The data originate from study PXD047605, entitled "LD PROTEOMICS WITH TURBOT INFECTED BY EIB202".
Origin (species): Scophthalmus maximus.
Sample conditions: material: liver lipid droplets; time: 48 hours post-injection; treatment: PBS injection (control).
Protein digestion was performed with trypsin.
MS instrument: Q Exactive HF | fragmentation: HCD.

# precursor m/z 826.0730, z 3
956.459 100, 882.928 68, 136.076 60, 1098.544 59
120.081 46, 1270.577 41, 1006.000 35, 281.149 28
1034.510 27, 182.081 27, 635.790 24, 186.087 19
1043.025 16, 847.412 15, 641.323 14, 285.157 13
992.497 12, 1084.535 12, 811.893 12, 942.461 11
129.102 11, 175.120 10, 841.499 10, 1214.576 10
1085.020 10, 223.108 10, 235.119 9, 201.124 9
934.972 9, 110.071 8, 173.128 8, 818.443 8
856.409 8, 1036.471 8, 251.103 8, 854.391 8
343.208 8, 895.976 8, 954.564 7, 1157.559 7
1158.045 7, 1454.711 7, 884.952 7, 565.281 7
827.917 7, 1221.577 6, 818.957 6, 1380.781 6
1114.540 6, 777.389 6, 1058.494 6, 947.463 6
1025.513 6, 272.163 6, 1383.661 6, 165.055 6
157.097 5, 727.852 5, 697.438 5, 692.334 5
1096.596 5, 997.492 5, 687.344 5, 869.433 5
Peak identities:
110.071 immonium H
120.081 immonium F
129.102 internal VG-28
136.076 immonium Y
157.097 internal VG
173.128 a2
182.081 y1
186.087 internal GQ
201.124 b2
281.149 y2
285.157 internal VGQ
811.893 b14^2+
847.412 b15^2+
854.391 b7
882.928 b16^2+
947.463 b17-18^2+
956.459 b17^2+
997.492 b18-17^2+
1006.000 b18^2+
1025.513 b19-18^2+
1034.510 b19^2+
1098.544 b20^2+
1214.576 b10
Assignment: SISQDWHGFRPPVDAAFVGQVY 99%
Mods: none; Formula: C115H162N30O32; Backbone bonds with an ion: 11 of 21